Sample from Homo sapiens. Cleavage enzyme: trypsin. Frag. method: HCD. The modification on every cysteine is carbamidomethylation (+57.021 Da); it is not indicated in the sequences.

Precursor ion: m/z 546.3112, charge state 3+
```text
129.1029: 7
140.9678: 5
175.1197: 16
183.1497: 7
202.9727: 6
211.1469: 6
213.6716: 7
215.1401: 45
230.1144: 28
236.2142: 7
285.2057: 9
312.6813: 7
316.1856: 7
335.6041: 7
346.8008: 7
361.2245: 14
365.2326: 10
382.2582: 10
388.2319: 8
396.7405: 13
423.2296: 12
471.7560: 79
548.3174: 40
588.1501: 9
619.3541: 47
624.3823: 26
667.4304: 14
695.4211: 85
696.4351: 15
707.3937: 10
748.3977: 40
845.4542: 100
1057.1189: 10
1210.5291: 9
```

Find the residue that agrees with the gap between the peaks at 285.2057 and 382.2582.
The residue mass of proline (P) is 97.0528, which matches the gap of 97.0525.

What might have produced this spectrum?
KRPLEAPPEAGSTKR
Match confidence: 0.99

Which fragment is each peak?
175.1197 is y_1 | 183.1497 is PL-CO internal | 211.1469 is PL internal | 285.2057 is b_2 | 365.2326 is b_3-NH3 | 382.2582 is b_3 | 388.2319 is b_7-NH3++ | 396.7405 is b_7++ | 423.2296 is y_8++ | 471.7560 is y_9++ | 548.3174 is y_5 | 619.3541 is y_6 | 624.3823 is b_5 | 667.4304 is a_6 | 695.4211 is b_6 | 748.3977 is y_7 | 845.4542 is y_8